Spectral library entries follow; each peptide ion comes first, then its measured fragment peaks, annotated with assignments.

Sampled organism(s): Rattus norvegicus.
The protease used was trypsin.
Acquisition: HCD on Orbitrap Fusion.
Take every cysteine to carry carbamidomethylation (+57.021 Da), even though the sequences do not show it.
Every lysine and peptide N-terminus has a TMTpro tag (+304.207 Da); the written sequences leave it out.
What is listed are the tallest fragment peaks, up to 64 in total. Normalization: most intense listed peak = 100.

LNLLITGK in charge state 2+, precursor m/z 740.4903
120.081|26
136.076|18
155.082|5
158.092|5
159.092|12
173.150|9
175.119|23
175.156|7
197.128|9
200.139|6 = internal NL-CO
228.134|15 = internal NL
230.170|69
233.180|9
248.194|11
254.150|5
296.172|5
304.230|8
305.214|71 = intact tag
322.240|7
323.225|32
330.178|5
341.218|16 = internal NLL
348.256|5
352.217|5
376.251|7
381.213|6
388.288|12
390.303|41 = a1
410.203|6
418.298|70 = b1
424.288|10
430.277|12
434.257|9
451.320|53 = y1
452.283|34
461.304|5
504.347|13 = a2
508.341|51 = y2
532.341|100 = b2
541.309|13
566.347|5
591.379|5 = y3-H2O
606.319|8
608.386|5
609.389|79 = y3
611.370|13
617.430|31 = a3
639.366|8
645.425|89 = b3
658.388|9
704.463|5 = y4-H2O
722.476|53 = y4
722.514|6
730.514|16 = a4
758.509|96 = b4
835.558|10 = y5
871.593|33 = b5
948.640|7 = y6
972.639|11 = b6
1062.685|6 = y7
1319.837|8
1322.851|8
1323.852|24
1414.824|5
Confidence: 0.99